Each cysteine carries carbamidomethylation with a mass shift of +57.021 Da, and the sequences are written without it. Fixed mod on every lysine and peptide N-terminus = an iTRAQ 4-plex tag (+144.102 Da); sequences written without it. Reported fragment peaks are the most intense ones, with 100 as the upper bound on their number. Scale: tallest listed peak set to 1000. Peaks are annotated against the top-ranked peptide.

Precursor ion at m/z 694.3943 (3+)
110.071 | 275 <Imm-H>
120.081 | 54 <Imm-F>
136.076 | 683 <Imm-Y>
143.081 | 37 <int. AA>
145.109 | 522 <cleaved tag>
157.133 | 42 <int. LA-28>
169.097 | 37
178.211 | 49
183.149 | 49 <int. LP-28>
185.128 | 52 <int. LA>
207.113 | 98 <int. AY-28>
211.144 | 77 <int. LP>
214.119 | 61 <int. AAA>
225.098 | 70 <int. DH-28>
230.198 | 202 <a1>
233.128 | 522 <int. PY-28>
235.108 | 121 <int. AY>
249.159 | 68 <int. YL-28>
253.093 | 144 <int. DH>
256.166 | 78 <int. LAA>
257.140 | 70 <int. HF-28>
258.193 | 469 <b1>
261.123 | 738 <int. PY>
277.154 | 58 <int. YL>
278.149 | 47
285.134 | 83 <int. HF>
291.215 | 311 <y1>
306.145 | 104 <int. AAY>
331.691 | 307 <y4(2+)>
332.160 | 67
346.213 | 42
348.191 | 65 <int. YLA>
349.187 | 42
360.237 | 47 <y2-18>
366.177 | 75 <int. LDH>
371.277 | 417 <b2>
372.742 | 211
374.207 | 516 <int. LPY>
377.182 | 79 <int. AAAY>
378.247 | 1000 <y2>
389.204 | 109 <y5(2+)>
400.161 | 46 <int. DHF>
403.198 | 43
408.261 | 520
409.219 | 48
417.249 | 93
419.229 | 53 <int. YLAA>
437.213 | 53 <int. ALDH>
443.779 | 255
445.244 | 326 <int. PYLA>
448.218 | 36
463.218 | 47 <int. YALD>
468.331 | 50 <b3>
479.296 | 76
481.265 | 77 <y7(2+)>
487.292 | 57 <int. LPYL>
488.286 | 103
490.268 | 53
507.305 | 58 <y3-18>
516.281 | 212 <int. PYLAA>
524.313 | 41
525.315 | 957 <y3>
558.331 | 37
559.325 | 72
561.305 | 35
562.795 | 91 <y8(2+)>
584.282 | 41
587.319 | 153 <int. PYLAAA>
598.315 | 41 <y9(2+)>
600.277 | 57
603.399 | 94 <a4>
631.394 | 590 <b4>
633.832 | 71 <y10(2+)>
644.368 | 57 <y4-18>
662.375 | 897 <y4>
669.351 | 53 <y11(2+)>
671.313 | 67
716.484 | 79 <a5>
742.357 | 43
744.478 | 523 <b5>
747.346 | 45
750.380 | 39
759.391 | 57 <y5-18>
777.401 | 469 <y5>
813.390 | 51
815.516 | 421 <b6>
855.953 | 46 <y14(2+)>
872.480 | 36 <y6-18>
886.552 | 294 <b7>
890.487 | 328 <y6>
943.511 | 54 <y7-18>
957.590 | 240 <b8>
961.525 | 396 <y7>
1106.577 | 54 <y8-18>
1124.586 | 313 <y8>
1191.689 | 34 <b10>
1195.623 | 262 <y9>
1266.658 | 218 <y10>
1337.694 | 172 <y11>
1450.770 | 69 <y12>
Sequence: ILPYLAAAYALDHFSK
How sure: very high, 99%
Error: +0.5 ppm | Backbone bonds with an ion: 15 of 15 | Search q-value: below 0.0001 | Protein: Peroxisomal acyl-coenzyme A oxidase 3 (Acox3, Q9EPL9) | Location: 356-371 | Measured neutral mass: 2080.161 Da | Order not fixed by the main ion series: none

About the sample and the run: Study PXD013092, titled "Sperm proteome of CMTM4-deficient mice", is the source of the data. The material is from Mus musculus. The sample: material: sperm; itraq mix: Cmtm4 knockout and wild type. Protease for the digest: trypsin. Instrument of acquisition: Q Exactive.